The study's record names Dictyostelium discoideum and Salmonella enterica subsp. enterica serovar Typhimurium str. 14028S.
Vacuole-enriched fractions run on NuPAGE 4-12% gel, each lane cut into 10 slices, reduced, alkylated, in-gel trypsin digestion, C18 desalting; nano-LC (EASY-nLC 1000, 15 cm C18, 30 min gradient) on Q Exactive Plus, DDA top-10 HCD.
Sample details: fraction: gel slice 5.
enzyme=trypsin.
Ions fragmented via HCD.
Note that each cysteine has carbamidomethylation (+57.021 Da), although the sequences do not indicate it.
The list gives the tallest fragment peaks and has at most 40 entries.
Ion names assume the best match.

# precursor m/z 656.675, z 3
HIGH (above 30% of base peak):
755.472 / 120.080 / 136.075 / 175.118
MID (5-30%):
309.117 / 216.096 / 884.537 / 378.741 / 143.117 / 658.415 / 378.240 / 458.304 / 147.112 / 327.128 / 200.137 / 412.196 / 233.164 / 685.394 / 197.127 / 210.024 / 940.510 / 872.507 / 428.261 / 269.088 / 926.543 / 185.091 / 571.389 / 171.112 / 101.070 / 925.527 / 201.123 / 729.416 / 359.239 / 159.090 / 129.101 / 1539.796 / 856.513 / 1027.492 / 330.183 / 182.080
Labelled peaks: y1 175.118; y3 359.239; y4 458.304; y5 571.389; y6 658.415; y7 755.472; y7++ 378.240; y8 856.513; b2 171.112; y9-H2O 925.527; a2 143.117; int(PS) 185.091; int(SI) 201.123; imm(F) 120.080; imm(Y) 136.075
Plausible peptides:
- LGLDSNYFDSTPSIVIAR	good
Elemental formula: C88H138N22O29 | Theoretical neutral mass: 1967.0000 Da | Cleavages seen: 8 of 17 | Protein match: Glutamate dehydrogenase 2 (glud2, Q54VI3) | Protein positions: 71-88 | Organism: Dictyostelium discoideum | Measured neutral mass: 1967.003 Da | Order taken from the database: L1-G2, L3-S10, I16-A17